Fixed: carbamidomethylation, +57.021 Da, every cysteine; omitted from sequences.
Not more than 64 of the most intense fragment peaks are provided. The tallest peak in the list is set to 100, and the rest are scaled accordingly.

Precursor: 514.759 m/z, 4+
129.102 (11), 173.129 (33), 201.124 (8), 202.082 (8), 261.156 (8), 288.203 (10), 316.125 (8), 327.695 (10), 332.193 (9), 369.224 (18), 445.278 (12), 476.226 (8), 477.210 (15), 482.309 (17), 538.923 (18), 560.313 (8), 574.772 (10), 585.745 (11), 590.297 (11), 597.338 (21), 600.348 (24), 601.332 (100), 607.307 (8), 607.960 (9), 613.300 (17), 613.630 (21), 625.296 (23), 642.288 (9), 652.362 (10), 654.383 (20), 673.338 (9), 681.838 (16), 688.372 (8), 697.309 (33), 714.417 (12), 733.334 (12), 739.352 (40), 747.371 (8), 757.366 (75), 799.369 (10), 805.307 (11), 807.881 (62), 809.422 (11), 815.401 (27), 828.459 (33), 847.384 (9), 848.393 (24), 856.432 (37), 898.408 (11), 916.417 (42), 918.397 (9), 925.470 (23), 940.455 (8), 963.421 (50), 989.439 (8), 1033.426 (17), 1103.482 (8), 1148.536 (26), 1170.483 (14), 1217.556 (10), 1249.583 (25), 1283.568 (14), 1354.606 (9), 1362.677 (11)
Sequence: TVQIHDITGKDCQDIANK
ID confidence: firm, 99%
Modified residues: only the fixed ones | Formula: C85H142N26O31S | Monoisotopic mass: 2055.0055 Da | Backbone bonds with an ion: 11 of 17 | Stretches of unproven order: T1-V2, Q3-I4, G9-K10, C12-D14, N17-K18
Fragment ions:
ion	m/z
y1-H2O	129.102
a2	173.129
b2	201.124
y2	261.156
y3	332.193
y4	445.278
y14 3+	538.923
y10 2+	574.772
y11 2+	625.296
y12 2+	681.838
y13 2+	739.352
y14-NH3 2+	799.369
y14 2+	807.881
y7	848.393
y8	963.421
y10	1148.536
y11	1249.583
y12	1362.677

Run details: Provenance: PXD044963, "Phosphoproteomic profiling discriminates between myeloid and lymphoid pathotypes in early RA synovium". In terms of species, the sample is from Homo sapiens. Sample conditions: material: synovial tissue biopsy; clinical group: rheumatoid arthritis, lymphoid pathotype; treatment: none (treatment-naive); extract: total proteome. Digest: trypsin. Note that the instrument was Q Exactive.